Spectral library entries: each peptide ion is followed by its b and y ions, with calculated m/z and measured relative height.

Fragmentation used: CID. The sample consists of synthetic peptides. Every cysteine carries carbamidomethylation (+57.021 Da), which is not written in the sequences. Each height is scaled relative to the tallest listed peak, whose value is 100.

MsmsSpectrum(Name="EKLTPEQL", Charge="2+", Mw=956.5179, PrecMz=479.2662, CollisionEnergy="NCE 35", moz=[260.160, 349.690, 371.229, 413.719, 414.745, 472.277, 486.256, 587.304, 698.372, 700.388, 826.430], h=[21, 7, 7, 14, 16, 40, 100, 12, 14, 12, 9], assignment=["y2", "b6 2+", "b3", "b7 2+", "y7 2+", "b4", "y4", "y5", "b6", "y6", "b7"])

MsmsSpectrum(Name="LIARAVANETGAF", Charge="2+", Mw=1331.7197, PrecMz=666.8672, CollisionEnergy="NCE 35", moz=[227.175, 237.123, 294.145, 298.213, 312.713, 395.193, 454.314, 469.775, 518.265, 520.298, 524.235, 525.351, 548.809, 553.783, 584.328, 610.325, 624.419, 638.278, 695.456, 709.315, 808.384, 809.499, 879.421, 938.542, 1035.522, 1039.589, 1096.611, 1106.559, 1167.648], h=[2, 4, 6, 2, 2, 10, 5, 2, 3, 8, 10, 11, 32, 8, 100, 4, 39, 21, 30, 23, 7, 18, 4, 26, 2, 24, 13, 5, 9], assignment=["b2", "y2", "y3", "b3", "b6 2+", "y4", "b4", "b9 2+", "y10 2+", "b10 2+", "y5", "b5", "b11 2+", "y11 2+", "b12 2+", "y12 2+", "b6", "y6", "b7", "y7", "y8", "b8", "y9", "b9", "y10", "b10", "b11", "y11", "b12"])

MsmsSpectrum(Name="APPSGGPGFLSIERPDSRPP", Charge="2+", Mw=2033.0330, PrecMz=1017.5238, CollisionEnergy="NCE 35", moz=[369.224, 456.257, 571.283, 668.336, 768.367, 784.415, 812.926, 824.437, 841.436, 881.452, 884.952, 911.466, 933.479, 953.480, 968.484, 982.005, 1081.568, 1153.596, 1210.610, 1266.680, 1665.823, 1768.898], h=[20, 20, 9, 6, 9, 17, 11, 46, 11, 17, 6, 6, 100, 9, 6, 29, 11, 6, 37, 3, 14, 9], assignment=["y3", "y4", "y5", "y6", "b9", "y14 2+", "y15 2+", "y7", "y16 2+", "b10", "y17 2+", "b18 2+", "y18 2+", "y8", "b11", "y19 2+", "b12", "y10", "b13", "y11", "b17", "y17"])

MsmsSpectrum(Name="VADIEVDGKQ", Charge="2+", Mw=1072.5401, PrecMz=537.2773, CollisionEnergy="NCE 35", moz=[171.113, 275.171, 286.140, 332.193, 394.711, 399.224, 447.220, 452.225, 464.243, 487.743, 528.266, 546.288, 627.335, 675.331, 742.362, 788.415, 799.383, 903.442, 927.478, 974.479], h=[8, 2, 25, 17, 1, 20, 38, 13, 35, 12, 100, 29, 27, 66, 16, 17, 5, 50, 60, 7], assignment=["b2", "y2", "b3", "y3", "y7 2+", "b4", "y4", "y8 2+", "b9 2+", "y9 2+", "b5", "y5", "b6", "y6", "b7", "y7", "b8", "y8", "b9", "y9"])

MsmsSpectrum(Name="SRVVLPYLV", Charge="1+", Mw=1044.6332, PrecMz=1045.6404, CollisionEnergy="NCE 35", moz=[343.209, 394.234, 442.277, 491.286, 555.361, 604.370, 703.439, 815.477, 928.561, 958.608], h=[7, 3, 15, 40, 44, 17, 1, 32, 100, 6], assignment=["b3", "y3", "b4", "y4", "b5", "y5", "y6", "b7", "b8", "y8"])

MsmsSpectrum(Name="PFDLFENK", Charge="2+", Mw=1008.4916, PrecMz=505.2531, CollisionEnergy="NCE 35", moz=[147.113, 245.128, 261.156, 360.155, 383.193, 390.198, 456.727, 473.239, 537.267, 620.308, 650.351, 749.350, 765.378, 863.393, 912.446], h=[2, 21, 22, 34, 1, 8, 8, 16, 24, 9, 25, 16, 100, 6, 31], assignment=["y1", "b2", "y2", "b3", "y6 2+", "y3", "y7 2+", "b4", "y4", "b5", "y5", "b6", "y6", "b7", "y7"])

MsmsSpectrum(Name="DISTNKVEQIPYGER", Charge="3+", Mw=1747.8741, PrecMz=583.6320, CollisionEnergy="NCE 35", moz=[229.118, 304.162, 311.153, 316.150, 361.183, 367.695, 379.706, 431.725, 444.227, 496.246, 508.256, 524.246, 531.241, 545.780, 564.798, 609.828, 613.325, 621.299, 659.336, 666.849, 717.373, 723.367, 734.383, 758.404, 760.889, 787.888, 887.447, 1015.505, 1128.589], h=[5, 1, 21, 2, 3, 3, 1, 7, 3, 4, 10, 5, 2, 1, 100, 1, 3, 70, 3, 2, 6, 1, 4, 3, 57, 2, 2, 7, 10], assignment=["b2", "y2", "y5 2+", "b3", "y3", "y6 2+", "b7 2+", "y7 2+", "b8 2+", "y8 2+", "b9 2+", "y4", "b5", "y9 2+", "b10 2+", "y10 2+", "b11 2+", "y5", "b6", "y11 2+", "y12 2+", "b13 2+", "y6", "b7", "y13 2+", "b14 2+", "b8", "b9", "b10"])

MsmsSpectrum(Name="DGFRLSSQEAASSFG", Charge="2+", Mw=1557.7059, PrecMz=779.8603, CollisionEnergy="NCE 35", moz=[223.108, 310.140, 397.172, 446.220, 468.209, 476.225, 510.741, 539.246, 546.259, 581.778, 589.309, 625.294, 668.289, 676.341, 693.836, 722.347, 742.344, 763.373, 796.347, 883.379, 891.432, 970.411, 1020.474, 1083.495, 1091.512, 1162.549, 1249.581, 1336.613], h=[5, 12, 21, 2, 14, 7, 5, 14, 19, 60, 14, 33, 33, 36, 5, 10, 67, 14, 5, 12, 26, 7, 31, 7, 45, 100, 40, 21], assignment=["y2", "y3", "y4", "b8 2+", "y5", "b4", "b9 2+", "y6", "b10 2+", "b11 2+", "b5", "b12 2+", "y7", "b6", "y13 2+", "y14 2+", "b14 2+", "b7", "y8", "y9", "b8", "y10", "b9", "y11", "b10", "b11", "b12", "b13"])

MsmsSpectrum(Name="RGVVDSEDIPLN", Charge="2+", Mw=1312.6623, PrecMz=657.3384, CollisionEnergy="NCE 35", moz=[246.145, 343.198, 534.770, 591.312, 858.395, 971.479, 1181.616], h=[1, 48, 9, 17, 2, 100, 4], assignment=["y2", "y3", "b10 2+", "b11 2+", "b8", "b9", "b11"])

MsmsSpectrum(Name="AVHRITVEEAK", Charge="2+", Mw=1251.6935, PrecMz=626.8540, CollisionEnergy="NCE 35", moz=[218.150, 308.172, 347.193, 389.240, 453.761, 464.273, 473.272, 476.235, 518.283, 541.801, 553.801, 575.304, 577.357, 591.336, 676.351, 678.405, 777.473, 789.435, 906.516, 945.536, 1035.558, 1106.595], h=[47, 5, 15, 2, 27, 22, 2, 17, 67, 43, 47, 12, 23, 8, 7, 17, 25, 10, 57, 5, 100, 62], assignment=["y2", "b3", "y3", "b7 2+", "b8 2+", "b4", "y8 2+", "y4", "b9 2+", "y9 2+", "b10 2+", "y5", "b5", "y10 2+", "y6", "b6", "b7", "y7", "b8", "y8", "b9", "b10"])